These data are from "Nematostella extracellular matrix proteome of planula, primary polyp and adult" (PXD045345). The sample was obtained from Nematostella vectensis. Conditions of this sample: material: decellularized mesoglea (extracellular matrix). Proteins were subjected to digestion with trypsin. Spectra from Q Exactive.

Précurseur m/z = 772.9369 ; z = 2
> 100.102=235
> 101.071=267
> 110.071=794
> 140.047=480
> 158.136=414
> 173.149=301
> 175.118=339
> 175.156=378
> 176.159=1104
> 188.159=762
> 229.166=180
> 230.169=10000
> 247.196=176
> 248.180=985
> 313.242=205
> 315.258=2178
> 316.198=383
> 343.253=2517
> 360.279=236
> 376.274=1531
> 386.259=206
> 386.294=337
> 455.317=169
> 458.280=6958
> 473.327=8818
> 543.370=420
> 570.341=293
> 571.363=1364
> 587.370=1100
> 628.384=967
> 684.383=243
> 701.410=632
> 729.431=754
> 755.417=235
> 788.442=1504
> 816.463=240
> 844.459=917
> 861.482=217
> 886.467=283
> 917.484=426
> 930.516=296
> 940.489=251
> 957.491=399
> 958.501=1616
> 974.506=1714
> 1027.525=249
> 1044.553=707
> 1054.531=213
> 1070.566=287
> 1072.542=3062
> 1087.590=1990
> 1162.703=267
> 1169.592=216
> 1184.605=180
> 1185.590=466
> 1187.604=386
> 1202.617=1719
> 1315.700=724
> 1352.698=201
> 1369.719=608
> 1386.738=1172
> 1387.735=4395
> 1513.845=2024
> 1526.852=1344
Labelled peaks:
* 376.274 = y1
* 473.327 = y2
* 587.370 = y3
* 701.410 = y4
* 788.442 = y5
* 917.484 = y6
* 974.506 = y7
* 1087.590 = y8
* 1202.617 = y9
* 343.253 = b1
* 458.280 = b2
* 571.363 = b3
* 628.384 = b4
* 844.459 = b6
* 958.501 = b7
* 1072.542 = b8
* 1169.592 = b9
* 455.317 = y2-18
* 570.341 = y3-17
* 684.383 = y4-17
* 1070.566 = y8-17
* 1184.605 = y9-18
* 1185.590 = y9-17
* 940.489 = b7-18
* 1054.531 = b8-18
* 315.258 = a1
* 543.370 = a3
* 816.463 = a6
* 1044.553 = a8
* 230.169 = cleaved tag
Interpretation: (+229.16)-IDLGESNNPK(+229.16) (prob. 0.99)
Molecular formula: C61[13C]8H115N15[15N]2O22
Calculated monoisotopic mass: 1543.8612 Da
Intensity explained: 71%
Cleavages seen: 9 of 9
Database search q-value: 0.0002
From protein: Uncharacterized protein (NEMVEDRAFT_v1g115630, A7SEW2)
Protein's organism: Nematostella vectensis
Measured neutral mass: 1543.859 Da